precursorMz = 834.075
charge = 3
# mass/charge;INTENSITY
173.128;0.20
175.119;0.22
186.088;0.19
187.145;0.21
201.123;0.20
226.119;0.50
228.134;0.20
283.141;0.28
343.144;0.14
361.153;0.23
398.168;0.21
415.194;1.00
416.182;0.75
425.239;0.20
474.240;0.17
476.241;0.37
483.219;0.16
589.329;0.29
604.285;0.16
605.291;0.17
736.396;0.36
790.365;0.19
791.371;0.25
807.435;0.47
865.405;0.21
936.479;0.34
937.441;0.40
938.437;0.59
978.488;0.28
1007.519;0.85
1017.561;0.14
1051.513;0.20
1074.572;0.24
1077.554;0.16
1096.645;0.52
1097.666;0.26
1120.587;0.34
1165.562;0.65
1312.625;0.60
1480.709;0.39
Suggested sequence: MASAIFYNPEQQLAEAFINQSK, strong
Monoisotopic mass: 2499.2104 Da | Bonds covered: 9 of 21 | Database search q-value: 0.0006 | Observed mass: 2499.203 Da
Peak identities: 476.241 y4; 589.329 y5; 736.396 y6; 807.435 y7; 936.479 y8; 1007.519 y9; 1120.587 y10; 361.153 b4; 474.240 b5; 343.144 b4-H2O; 483.219 int PEQQ

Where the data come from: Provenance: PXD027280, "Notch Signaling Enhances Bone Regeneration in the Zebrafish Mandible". Species: Danio rerio. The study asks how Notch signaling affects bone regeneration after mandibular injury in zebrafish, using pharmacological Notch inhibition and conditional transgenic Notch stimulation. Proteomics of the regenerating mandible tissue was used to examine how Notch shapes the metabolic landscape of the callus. The sample: material: regenerating mandible tissue. The protease used was trypsin. MS/MS acquired on Q Exactive HF. These are deconvoluted peaks, so an ion of higher charge, the precursor included, can appear at its 1+ m/z.